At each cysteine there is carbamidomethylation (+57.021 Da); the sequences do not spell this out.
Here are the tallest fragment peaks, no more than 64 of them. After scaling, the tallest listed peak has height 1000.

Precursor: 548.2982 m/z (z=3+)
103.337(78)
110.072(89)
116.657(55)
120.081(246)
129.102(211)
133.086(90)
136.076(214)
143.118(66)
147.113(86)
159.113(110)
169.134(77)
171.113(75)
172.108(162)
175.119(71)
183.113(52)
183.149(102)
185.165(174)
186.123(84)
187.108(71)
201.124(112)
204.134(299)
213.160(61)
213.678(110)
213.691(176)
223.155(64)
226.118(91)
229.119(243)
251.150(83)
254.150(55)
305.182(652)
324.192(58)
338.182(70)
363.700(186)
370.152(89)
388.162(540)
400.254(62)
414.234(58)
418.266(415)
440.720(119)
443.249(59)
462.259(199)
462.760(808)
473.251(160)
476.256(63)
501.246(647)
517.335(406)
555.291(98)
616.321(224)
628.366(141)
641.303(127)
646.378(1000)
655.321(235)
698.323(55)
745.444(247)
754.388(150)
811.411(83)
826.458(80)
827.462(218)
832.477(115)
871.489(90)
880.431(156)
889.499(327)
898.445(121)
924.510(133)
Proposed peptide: YSHIPGVGSVE(me)AITAK
Confidence: less likely
Observed mass: 1641.873 Da
Ion assignments: 646.378 -> y6; 501.246 -> b4; 388.162 -> b3; 889.499 -> y9; 745.444 -> y7; 655.321 -> b6; 136.076 -> imm(Y); 129.102 -> y1-H2O; 473.251 -> a4; 880.431 -> b9-H2O; 754.388 -> b7; 628.366 -> y13²⁺; 898.445 -> b9; 440.720 -> b9-H2O²⁺; 832.477 -> y8; 201.124 -> y2-NH3; 871.489 -> y9-H2O; 110.072 -> imm(H); 370.152 -> b3-H2O; 147.113 -> y1; 811.411 -> b8; 338.182 -> internal SHI; 254.150 -> internal PGV

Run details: The protease here was trypsin. Instrument of acquisition: Q Exactive HF.